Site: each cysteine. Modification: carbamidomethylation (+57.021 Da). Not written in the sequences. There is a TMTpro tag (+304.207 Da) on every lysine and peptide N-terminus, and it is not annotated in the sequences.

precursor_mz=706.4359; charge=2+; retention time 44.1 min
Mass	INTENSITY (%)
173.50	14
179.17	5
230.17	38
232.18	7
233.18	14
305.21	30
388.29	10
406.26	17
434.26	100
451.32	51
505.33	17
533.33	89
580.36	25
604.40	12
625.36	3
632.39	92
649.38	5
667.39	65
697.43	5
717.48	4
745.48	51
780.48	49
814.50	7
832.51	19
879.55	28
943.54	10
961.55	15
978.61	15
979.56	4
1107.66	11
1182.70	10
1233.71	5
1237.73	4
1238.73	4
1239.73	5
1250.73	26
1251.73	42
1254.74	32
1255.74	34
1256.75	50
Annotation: 451.32 is y1 | 580.36 is y2 | 667.39 is y3 | 780.48 is y4 | 879.55 is y5 | 978.61 is y6 | 434.26 is b1 | 533.33 is b2 | 632.39 is b3 | 745.48 is b4 | 832.51 is b5 | 961.55 is b6 | 649.38 is y3-H2O | 814.50 is b5-H2O | 943.54 is b6-H2O | 406.26 is a1 | 505.33 is a2 | 604.40 is a3 | 717.48 is a4 | 697.43 is parent-H2O++ | 305.21 is whole tag
Top candidate: EVVLSEK
Confidence: probable
PTMs: only the fixed ones | Formula: C51[13C]14H112N10[15N]4O19 | Calculated mass: 1410.8579 Da | Error: -0.5 ppm | Observed mass: 1410.857 Da

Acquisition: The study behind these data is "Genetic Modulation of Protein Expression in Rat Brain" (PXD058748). The sample analysed here came from Rattus norvegicus. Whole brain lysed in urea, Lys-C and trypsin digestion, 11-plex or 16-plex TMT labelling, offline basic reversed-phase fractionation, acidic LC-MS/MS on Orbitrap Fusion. Conditions of this sample: material: whole brain. The digesting enzyme was trypsin. Fragmentation was carried out by HCD, with Orbitrap Fusion as the instrument.